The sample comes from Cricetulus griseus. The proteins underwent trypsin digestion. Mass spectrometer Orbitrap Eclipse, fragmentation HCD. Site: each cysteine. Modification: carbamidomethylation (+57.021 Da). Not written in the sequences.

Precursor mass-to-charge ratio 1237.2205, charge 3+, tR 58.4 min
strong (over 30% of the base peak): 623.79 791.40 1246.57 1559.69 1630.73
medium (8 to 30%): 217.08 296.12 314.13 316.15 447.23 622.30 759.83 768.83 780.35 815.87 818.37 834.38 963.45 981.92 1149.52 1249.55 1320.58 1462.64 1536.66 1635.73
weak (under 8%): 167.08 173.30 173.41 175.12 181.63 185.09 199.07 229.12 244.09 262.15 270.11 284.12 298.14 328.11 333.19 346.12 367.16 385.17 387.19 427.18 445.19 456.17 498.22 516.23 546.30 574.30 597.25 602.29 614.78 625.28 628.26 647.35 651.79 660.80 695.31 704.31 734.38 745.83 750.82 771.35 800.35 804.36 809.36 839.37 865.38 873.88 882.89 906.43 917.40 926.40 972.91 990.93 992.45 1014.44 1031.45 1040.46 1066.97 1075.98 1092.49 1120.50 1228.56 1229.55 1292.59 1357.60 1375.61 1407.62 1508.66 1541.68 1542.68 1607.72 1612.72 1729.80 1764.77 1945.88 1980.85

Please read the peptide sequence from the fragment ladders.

Precursor record: m/z 1237.2205 | charge 3+ | neutral mass 3708.640 Da.

From the C-terminus, the y series, with water plus one proton (19.018) as its origin:
y1 175.12: +156.10 = R
y2 262.15: +87.03 = S
y3 333.19: +71.04 = A
y4 447.23: +114.04 = N
y5 546.30: +99.07 = V
y6 647.35: +101.05 = T
y7 734.38: +87.03 = S
y8 791.40: +57.02 = G
y9 906.43: +115.03 = D
y10 963.45: +57.02 = G
y11 1092.49: +129.04 = E
y12 1149.52: +57.03 = G
y13 1246.57: +97.05 = P
y14 1375.61: +129.04 = E
y15 1462.64: +87.03 = S
y16 1559.69: +97.05 = P
y17 1630.73: +71.04 = A
y18 1729.80: +99.07 = V
y20 1945.88: +216.08 = possibly D + T, or E + S (order not shown)
What is left from the last y ion to MH+: 1763.77 = an unassigned stretch

Start at 1.007 (a proton) and follow the b series from the N-terminus:
b 622.30: +621.29 = an unassigned stretch
b 834.38: +212.08 = possibly D + P (order not shown)
b 992.45: +158.07 = possibly A + S, or G + T (order not shown)
b 1120.50: +128.05 = Q
b 1249.55: +129.05 = E
b 1320.58: +71.03 = A
b 1407.62: +87.04 = S
b 1536.66: +129.04 = E
b 1635.73: +99.07 = V
b 1764.77: +129.04 = E
b 1980.85: +216.08 = possibly D + T, or E + S (order not shown)

What the steps support is <621.29><212.08><158.07>QEASEVE<216.08>VAPSEPGEGDGSTVNASR; they leave the rest open.

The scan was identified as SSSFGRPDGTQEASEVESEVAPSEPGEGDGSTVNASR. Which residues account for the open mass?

Gap 621.29 -> SSSFGR (621.287)
Gap 212.08 -> PD (212.080)
Gap 158.07 -> GT (158.069)
Gap 216.08 -> SE (216.075)
Whole peptide: calculated 3708.626 Da, measured 3708.640.

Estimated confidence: 99%
Assigned peaks: 167.08 [int PS-H2O] | 175.12 [y1] | 185.09 [int PS] | 199.07 [int SE-H2O] | 217.08 [int SE] | 229.12 [int EV] | 244.09 [b3-H2O] | 262.15 [y2] | 270.11 [int PDG] | 284.12 [int EPG] | 296.12 [int PSE-H2O] | 298.14 [int SEV-H2O] | 314.13 [int PSE] | 316.15 [int SEV] | 328.11 [int ESE-H2O] | 333.19 [y3] | 346.12 [int ESE] | 385.17 [int APSE] | 387.19 [int ASEV] | 445.19 [int SEVE] | 447.23 [y4] | 456.17 [int PGEGD] | 546.30 [y5] | 597.25 [int PSEPGE] | 614.78 [y13-H2O++] | 622.30 [b6] | 623.79 [y13++] | 625.28 [b12++] | 628.26 [int PDGTQE] | 647.35 [y6] | 651.79 [b13-H2O++] | 660.80 [b13++] | 695.31 [b14-H2O++] | 704.31 [b14++] | 734.38 [y7] | 759.83 [b15-H2O++] | 768.83 [b15++] | 771.35 [y16-H2O++] | 780.35 [y16++] | 791.40 [y8] | 809.36 [b16-H2O++] | 815.87 [y17++] | 818.37 [b16++] | 834.38 [b8] | 873.88 [b17-H2O++] | 882.89 [b17++] | 906.43 [y9] | 917.40 [b18-H2O++] | 926.40 [b18++] | 963.45 [y10] | 981.92 [b19-H2O++] | 990.93 [b19++] | 992.45 [b10] | 1031.45 [b20-H2O++] | 1040.46 [b20++] | 1066.97 [b21-H2O++] | 1075.98 [b21++] | 1092.49 [y11] | 1120.50 [b11] | 1149.52 [y12] | 1228.56 [y13-H2O] | 1229.55 [y13-NH3] | 1246.57 [y13] | 1249.55 [b12] | 1292.59 [a13] | 1320.58 [b13] | 1357.60 [y14-H2O] | 1375.61 [y14] | 1407.62 [b14] | 1462.64 [y15] | 1508.66 [a15] | 1536.66 [b15] | 1541.68 [y16-H2O] | 1542.68 [y16-NH3] | 1559.69 [y16] | 1612.72 [y17-H2O] | 1630.73 [y17] | 1635.73 [b16] | 1729.80 [y18] | 1764.77 [b17] | 1945.88 [y20] | 1980.85 [b19]